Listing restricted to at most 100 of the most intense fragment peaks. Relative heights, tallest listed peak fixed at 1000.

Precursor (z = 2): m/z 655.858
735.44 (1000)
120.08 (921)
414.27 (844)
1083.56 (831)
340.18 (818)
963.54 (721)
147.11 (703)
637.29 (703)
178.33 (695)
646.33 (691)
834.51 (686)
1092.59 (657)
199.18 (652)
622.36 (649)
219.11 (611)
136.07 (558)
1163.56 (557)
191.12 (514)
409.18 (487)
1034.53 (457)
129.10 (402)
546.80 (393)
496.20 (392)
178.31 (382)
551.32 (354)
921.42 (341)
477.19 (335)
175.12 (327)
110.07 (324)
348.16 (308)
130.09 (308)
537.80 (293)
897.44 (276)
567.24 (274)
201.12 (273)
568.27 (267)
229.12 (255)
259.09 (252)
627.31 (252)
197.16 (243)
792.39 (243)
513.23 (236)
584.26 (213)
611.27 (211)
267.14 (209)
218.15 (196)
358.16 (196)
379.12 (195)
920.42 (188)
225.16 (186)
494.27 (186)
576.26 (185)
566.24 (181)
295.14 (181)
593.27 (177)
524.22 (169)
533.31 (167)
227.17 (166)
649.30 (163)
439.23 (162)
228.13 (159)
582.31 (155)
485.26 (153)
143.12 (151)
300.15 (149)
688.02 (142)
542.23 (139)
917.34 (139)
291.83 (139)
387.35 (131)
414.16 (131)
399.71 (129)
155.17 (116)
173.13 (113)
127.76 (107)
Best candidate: FAEEVLAHPVAK
Assignment confidence: very high, 99%
Share of listed intensity explained: 40%; Bond coverage: 9 of 11; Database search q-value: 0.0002; Precursor neutral mass: 1309.701 Da
Peak assignments:
* 147.11 = y1
* 218.15 = y2
* 414.27 = y4
* 551.32 = y5
* 622.36 = y6
* 735.44 = y7
* 834.51 = y8
* 1092.59 = y10
* 546.80 = y10++
* 219.11 = b2
* 348.16 = b3
* 477.19 = b4
* 576.26 = b5
* 897.44 = b8
* 129.10 = y1-H2O
* 130.09 = y1-NH3
* 201.12 = y2-NH3
* 537.80 = y10-H2O++
* 191.12 = a2
* 358.16 = int EEV
* 110.07 = imm(H)
* 120.08 = imm(F)

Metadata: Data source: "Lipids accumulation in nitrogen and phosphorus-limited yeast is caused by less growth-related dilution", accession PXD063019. The study's record names Yarrowia lipolytica and Rhodotorula toruloides. Enzyme: trypsin. Fragment ions were generated by HCD.